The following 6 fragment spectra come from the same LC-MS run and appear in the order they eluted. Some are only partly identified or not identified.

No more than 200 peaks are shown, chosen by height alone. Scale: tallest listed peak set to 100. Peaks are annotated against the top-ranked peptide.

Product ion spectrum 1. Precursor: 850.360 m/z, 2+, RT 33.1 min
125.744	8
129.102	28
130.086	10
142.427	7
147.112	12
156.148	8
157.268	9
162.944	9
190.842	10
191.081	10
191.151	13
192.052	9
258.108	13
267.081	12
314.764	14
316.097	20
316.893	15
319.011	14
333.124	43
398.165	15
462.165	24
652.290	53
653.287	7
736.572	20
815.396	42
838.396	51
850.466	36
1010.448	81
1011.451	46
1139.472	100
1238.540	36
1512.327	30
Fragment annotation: 147.112 y1 +K, 652.290 y5, 838.396 y7 +SV, 1010.448 y9 +GD, 1139.472 y10 +E, 1238.540 y11 +V, 333.124 b3 +M[Oxidation]GQ, 462.165 b4 +E, 129.102 y1-18, 130.086 y1-17, 316.097 b3-17, 398.165 b4-64, 258.108 internal QE, 653.287 y5 M+1, 1011.451 y9 M+1
Call: M[Oxidation]GQEVEGDSVGD[Carbamidomethyl]EFK (low) or M[Oxidation]GQEVEGDSVGDE[Carbamidomethyl]FK (very low)

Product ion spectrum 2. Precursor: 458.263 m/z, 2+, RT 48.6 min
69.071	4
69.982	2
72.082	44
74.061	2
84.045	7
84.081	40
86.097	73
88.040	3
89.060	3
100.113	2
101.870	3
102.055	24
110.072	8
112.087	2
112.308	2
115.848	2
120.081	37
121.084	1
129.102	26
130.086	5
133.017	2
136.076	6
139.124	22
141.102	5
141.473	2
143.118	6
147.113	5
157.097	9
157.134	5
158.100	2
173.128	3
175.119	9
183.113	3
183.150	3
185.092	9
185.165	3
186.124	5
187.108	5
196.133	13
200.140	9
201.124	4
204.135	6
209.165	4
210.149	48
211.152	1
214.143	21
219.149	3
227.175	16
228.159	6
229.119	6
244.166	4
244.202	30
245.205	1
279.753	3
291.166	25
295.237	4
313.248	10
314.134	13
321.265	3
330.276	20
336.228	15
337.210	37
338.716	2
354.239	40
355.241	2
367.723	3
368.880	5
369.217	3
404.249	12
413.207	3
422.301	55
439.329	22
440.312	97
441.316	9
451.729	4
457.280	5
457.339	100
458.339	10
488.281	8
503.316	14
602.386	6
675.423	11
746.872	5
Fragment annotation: 147.113 y1 +K, 204.135 y2 +G, 291.166 y3 +S, 404.249 y4 +I, 503.316 y5 +V, 602.386 y6 +V, 185.092 b2 +[Formyl]-GV, 314.134 b3 +E, 129.102 y1-18, 130.086 y1-17, 186.124 y2-18, 187.108 y2-17, 157.097 a2, 72.082 imm(V), 84.045 imm(E-18), 84.081 imm(K-17), 86.097 imm(L/I), 102.055 imm(E), 158.100 a2 M+1
Call: [Formyl]-GVEVVISGK (low)

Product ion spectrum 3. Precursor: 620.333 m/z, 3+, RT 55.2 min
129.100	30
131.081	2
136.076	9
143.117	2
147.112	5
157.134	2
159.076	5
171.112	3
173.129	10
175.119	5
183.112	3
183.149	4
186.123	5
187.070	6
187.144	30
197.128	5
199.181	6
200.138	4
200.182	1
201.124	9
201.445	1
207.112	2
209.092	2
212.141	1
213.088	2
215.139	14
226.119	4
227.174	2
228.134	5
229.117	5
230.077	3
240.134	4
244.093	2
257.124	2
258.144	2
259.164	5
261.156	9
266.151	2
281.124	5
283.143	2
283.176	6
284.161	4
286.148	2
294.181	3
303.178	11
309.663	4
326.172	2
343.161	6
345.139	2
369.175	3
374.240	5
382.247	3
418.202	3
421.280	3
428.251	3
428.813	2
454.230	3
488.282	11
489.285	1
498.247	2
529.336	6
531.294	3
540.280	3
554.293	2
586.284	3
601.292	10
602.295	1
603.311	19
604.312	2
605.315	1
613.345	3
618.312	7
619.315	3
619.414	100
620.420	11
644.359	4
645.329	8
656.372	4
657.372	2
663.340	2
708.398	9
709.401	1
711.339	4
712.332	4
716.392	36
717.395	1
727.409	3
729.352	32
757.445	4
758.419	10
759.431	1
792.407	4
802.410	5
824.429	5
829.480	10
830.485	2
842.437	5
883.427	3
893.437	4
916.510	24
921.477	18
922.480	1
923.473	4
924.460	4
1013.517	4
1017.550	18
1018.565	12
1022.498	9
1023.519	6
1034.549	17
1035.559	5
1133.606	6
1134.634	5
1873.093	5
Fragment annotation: 147.112 y1 +K, 261.156 y2 +N, 131.081 y2^2+, 374.240 y3 +L, 488.282 y4 +N, 603.311 y5 +D, 716.392 y6 +I, 829.480 y7 +I, 916.510 y8 +S, 1017.550 y9 +T, 187.070 b2 +AN[Deamidated], 244.093 b3 +G, 345.139 b4 +T, 601.292 b6 +KQ, 729.352 b7 +Q, 842.437 b8 +I, 586.284 y5-17, 711.339 b7-18, 712.332 b7-17, 824.429 b8-18, 159.076 a2, 343.161 internal IDN, 489.285 y4 M+1, 602.295 b6 M+1, 604.312 y5 M+1, 605.315 y5 M+2, 717.395 y6 M+1, 830.485 y7 M+1
Call: AN[Deamidated]GTKQQITSIIDNLNK (very high)
Theoretical neutral mass: 1857.9796 Da

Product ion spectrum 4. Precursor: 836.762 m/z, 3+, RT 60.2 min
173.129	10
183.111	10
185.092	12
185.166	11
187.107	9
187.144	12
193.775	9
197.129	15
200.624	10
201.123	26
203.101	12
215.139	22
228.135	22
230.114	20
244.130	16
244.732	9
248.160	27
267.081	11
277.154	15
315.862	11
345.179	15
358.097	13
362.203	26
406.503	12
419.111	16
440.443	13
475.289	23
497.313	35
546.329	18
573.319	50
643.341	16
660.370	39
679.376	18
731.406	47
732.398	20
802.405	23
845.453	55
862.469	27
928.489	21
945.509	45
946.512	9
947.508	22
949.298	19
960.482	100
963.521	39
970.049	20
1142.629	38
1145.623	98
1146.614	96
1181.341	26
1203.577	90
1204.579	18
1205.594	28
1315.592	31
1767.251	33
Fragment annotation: 248.160 y2 +TK, 362.203 y3 +N, 475.289 y4 +L, 546.329 y5 +A, 660.370 y6 +N, 731.406 y7 +A, 845.453 y8 +N, 960.482 y9 +N[Deamidated], 1203.577 y11 +GW, 277.154 b2 +YL, 862.469 b8, 963.521 b9 +T, 345.179 y3-17, 643.341 y6-17, 945.509 b9-18, 187.144 internal LT-28, 197.129 internal LT-18, 215.139 internal LT, 228.135 internal LN, 230.114 internal TQ, 244.130 internal DK, 946.512 b9-18 M+1, 1204.579 y11 M+1
Call: YLDKATGLTLTQGWN[Deamidated]NANALNTK (high)
Theoretical neutral mass: 2507.2656 Da

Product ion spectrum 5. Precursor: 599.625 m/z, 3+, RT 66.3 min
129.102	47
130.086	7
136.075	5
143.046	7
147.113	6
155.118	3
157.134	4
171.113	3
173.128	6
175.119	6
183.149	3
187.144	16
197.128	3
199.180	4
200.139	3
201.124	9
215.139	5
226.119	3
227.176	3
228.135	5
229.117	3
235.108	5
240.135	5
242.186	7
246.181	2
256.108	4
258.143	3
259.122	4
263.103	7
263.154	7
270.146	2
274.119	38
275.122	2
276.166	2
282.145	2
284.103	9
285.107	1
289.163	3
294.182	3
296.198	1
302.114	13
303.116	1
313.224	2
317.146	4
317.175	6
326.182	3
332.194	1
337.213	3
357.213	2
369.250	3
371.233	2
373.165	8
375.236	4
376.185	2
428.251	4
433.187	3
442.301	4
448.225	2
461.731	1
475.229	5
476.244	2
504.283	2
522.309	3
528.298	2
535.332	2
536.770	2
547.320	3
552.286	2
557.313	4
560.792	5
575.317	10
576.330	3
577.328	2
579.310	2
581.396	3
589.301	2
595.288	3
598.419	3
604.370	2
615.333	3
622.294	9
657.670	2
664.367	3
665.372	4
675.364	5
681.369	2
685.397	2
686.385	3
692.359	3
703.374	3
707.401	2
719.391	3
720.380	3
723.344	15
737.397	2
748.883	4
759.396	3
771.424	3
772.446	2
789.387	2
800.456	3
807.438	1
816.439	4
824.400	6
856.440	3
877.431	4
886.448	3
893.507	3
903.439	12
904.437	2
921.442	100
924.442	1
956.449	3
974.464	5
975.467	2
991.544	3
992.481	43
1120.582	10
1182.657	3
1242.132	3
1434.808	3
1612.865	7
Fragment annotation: 175.119 y1 +R, 289.163 y2 +N, 475.229 y3 +E[Carbamidomethyl], 622.294 y4 +F, 723.344 y5 +T, 824.400 y6 +T, 921.442 y7 +P, 992.481 y8 +A, 1120.582 y9 +K, 560.792 y9^2+, 302.114 b2 +DW, 903.439 y7-18, 974.464 y8-18, 284.103 b2-18, 956.449 b8-17, 274.119 a2, 200.139 internal KA, 201.124 internal DI-28, 229.117 internal DI, 235.108 internal FD-28, 242.186 internal IK, 263.103 internal FD, 270.146 internal APT, 313.224 internal IKA, 357.213 internal DIK, 376.185 internal FDI, 428.251 internal DIKA, 504.283 internal FDIK, 275.122 a2 M+1, 285.107 b2-18 M+1, 303.116 b2 M+1, 904.437 y7-18 M+1, 975.467 y8-18 M+1
Call: DWFDIKAPTTFE[Carbamidomethyl]NR (high)
Theoretical neutral mass: 1795.8529 Da

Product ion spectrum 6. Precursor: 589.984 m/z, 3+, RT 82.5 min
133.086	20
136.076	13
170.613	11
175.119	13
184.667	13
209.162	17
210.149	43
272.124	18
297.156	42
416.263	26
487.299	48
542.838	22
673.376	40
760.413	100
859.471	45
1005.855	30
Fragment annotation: 175.119 y1 +R, 416.263 y3 +IQ, 487.299 y4 +A, 673.376 y5 +W, 760.413 y6 +S, 859.471 y7 +V, 272.124 b3 +N[Deamidated]GV, 297.156 internal PAQ
Call: N[Deamidated]GVEPAQVLVSWAIQR (high)
Theoretical neutral mass: 1766.9315 Da

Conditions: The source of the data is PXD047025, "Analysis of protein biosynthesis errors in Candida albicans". The sample was sourced from Candida albicans. Glass-bead lysis, then 12% SDS-PAGE with 8 gel fractions per lane and in-gel tryptic digestion. C18 nanoLC with a 92 min gradient on a Q Exactive, DDA top-10 HCD. Reinjections used exclusion lists of the most abundant peptides. Recorded for this sample: strain: T0; genotype: wild type; material: cells; medium: YPD; time: exponential phase (OD 1.0-1.5). Proteolysis was carried out with trypsin. The instrument in this experiment was Q Exactive.